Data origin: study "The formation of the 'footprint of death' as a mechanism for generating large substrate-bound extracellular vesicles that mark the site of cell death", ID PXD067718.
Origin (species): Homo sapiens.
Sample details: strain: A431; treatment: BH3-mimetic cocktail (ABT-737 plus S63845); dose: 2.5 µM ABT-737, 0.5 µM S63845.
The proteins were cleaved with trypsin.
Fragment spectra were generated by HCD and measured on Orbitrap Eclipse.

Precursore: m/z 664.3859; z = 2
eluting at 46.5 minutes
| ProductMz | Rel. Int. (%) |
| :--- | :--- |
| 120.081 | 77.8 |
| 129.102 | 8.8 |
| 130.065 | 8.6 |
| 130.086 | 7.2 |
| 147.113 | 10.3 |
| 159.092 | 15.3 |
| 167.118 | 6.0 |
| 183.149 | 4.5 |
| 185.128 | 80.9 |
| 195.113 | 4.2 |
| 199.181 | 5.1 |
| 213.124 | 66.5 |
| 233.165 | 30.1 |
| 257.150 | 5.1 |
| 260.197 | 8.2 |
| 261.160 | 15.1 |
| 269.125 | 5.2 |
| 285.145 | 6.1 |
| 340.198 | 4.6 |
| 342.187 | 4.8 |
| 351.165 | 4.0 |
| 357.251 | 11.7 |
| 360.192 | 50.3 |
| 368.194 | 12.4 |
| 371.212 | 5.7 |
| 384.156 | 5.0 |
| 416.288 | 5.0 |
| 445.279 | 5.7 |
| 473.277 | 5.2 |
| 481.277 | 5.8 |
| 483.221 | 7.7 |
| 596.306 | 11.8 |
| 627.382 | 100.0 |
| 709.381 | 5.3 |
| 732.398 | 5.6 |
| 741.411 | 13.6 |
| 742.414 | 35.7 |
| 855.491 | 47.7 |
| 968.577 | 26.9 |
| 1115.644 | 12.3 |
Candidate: [Acetyl]-GLFIIDPNGVIK
Assignment confidence: medium
Ions assigned:
* 627.382 = y6
* 185.128 = a2
* 120.081 = imm. F
* 213.124 = b2
* 360.192 = b3
* 855.491 = y8
* 742.414 = y7
* 233.165 = internal-LF-CO
* 968.577 = y9
* 261.160 = internal-LF
* 368.194 = internal-PNGV
* 1115.644 = y10
* 147.113 = y1
* 129.102 = y1-H2O
* 260.197 = y2
* 130.086 = y1-NH3
* 481.277 = internal-PNGVI
* 445.279 = a4
* 269.125 = internal-PNG
* 473.277 = b4
* 416.288 = y4
* 342.187 = b3-H2O
* 195.113 = b2-H2O